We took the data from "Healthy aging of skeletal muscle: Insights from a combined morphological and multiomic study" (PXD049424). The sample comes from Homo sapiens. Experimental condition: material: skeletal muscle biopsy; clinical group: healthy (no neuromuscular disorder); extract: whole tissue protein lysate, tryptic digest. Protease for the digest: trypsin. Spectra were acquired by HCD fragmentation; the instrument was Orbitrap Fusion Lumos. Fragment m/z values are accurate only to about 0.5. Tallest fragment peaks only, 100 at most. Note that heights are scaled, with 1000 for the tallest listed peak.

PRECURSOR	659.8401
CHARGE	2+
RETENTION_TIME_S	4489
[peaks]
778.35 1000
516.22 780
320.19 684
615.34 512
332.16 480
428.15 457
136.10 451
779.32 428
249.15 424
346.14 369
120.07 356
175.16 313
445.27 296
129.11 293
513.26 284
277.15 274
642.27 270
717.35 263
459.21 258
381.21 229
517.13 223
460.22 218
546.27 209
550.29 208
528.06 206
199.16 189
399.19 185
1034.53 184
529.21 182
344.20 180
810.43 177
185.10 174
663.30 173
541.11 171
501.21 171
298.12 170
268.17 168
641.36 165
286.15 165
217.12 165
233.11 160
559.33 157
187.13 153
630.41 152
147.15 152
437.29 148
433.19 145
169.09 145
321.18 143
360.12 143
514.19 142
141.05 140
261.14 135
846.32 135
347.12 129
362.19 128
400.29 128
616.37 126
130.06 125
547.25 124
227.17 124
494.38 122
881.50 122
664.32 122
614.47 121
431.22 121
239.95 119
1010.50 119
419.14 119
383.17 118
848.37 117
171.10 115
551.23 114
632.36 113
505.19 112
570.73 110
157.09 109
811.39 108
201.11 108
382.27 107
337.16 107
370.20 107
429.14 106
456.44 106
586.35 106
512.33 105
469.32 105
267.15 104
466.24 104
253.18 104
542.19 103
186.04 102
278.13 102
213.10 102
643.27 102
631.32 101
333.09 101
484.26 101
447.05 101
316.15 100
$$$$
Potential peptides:
1. LYC(+47.98)IYVAIGQK (good)
Mods: trioxidation on C3 | Molecular formula: C60H95N13O18S | Monoisotopic mass: 1317.6639 Da | Precursor mass error: +1.3 ppm | Matched intensity: 32% | From protein: ATP synthase F(1) complex subunit alpha, mitochondrial (ATP5F1A, P25705) | Protein positions: 242-252 | Protein's organism: Homo sapiens | Neutral mass: 1317.666 Da
Annotation: 778.35 = y7, 516.22 = y5, 615.34 = y6, 332.16 = y3, 428.15 = b3, 136.10 = immonium Y, 779.32 = y7 isotope, 249.15 = a2, 445.27 = y4, 129.11 = y1-H2O, 277.15 = b2, 517.13 = y5 isotope, 541.11 = b4, 147.15 = y1, 616.37 = y6 isotope, 429.14 = b3 isotope